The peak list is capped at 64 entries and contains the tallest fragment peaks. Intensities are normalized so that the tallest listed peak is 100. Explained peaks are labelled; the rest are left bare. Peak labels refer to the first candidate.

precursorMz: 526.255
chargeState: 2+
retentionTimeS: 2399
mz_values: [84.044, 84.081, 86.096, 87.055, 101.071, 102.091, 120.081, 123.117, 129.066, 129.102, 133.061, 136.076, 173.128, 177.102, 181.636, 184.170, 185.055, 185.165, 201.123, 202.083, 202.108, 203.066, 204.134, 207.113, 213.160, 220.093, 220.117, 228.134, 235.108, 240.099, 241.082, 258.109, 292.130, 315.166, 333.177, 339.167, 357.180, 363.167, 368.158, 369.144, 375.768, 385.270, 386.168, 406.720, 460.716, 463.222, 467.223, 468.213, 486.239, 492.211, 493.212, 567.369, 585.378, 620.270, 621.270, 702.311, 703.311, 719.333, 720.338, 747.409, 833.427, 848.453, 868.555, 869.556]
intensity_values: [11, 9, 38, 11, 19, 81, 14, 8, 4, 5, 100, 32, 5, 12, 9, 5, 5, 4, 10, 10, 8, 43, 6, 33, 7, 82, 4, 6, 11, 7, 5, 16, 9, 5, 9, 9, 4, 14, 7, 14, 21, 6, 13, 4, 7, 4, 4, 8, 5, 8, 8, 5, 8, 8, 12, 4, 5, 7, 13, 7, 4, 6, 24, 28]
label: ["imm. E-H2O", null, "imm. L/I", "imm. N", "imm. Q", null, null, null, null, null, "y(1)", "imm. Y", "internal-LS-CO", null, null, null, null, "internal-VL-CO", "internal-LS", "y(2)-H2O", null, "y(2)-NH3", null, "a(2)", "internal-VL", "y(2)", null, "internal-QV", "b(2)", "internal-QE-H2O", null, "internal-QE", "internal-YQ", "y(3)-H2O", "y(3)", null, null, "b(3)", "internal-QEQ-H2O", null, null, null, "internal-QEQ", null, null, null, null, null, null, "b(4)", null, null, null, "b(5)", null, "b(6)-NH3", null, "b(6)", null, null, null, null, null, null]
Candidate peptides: {"AYQEQVLSN": 0.99}
Molecular formula: C45H70N12O17 | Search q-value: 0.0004 | Precursor neutral mass: 1050.495 Da

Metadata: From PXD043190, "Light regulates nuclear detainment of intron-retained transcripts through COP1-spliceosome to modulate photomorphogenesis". The sample analysed here came from Arabidopsis thaliana. Experimental condition: genotype: DCS1 overexpression (YFP tag); treatment: immunoprecipitation bait DCS1 (YFP tag). Cleavage enzyme: trypsin. Run on Orbitrap Fusion, fragmented with HCD.